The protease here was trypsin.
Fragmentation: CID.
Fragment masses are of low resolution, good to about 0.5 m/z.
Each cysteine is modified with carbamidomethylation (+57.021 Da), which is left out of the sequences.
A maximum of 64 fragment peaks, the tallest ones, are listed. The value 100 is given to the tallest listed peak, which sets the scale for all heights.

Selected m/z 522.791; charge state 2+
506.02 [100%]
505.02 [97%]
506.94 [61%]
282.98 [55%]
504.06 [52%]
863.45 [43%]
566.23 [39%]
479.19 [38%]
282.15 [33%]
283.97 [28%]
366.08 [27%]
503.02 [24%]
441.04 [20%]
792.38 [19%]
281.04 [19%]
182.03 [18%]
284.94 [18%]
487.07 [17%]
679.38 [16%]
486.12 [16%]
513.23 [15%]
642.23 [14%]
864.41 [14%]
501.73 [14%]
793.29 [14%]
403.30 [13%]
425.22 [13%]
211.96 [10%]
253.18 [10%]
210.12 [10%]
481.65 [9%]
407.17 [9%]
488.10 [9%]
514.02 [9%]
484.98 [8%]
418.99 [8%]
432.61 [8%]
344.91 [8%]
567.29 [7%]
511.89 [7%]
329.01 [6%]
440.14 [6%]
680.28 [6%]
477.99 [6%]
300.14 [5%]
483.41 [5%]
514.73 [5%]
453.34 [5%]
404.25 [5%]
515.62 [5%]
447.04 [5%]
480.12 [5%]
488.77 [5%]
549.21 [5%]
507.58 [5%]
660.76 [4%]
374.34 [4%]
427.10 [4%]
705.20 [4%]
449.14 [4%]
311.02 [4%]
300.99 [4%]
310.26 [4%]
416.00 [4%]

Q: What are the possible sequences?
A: {"FIAAYLLAY": 0.99}

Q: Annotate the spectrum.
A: 863.45 = b8, 566.23 = b5, 479.19 = y4, 366.08 = y3, 792.38 = b7, 182.03 = y1, 679.38 = b6, 642.23 = y5, 864.41 = b8 13C, 403.30 = b4, 253.18 = y2, 567.29 = b5 13C, 680.28 = b6 13C, 404.25 = b4 13C, 480.12 = y4 13C

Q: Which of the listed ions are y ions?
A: y1, y2, y3, y4 and y5.

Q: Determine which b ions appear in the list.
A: b4, b5, b6, b7 and b8.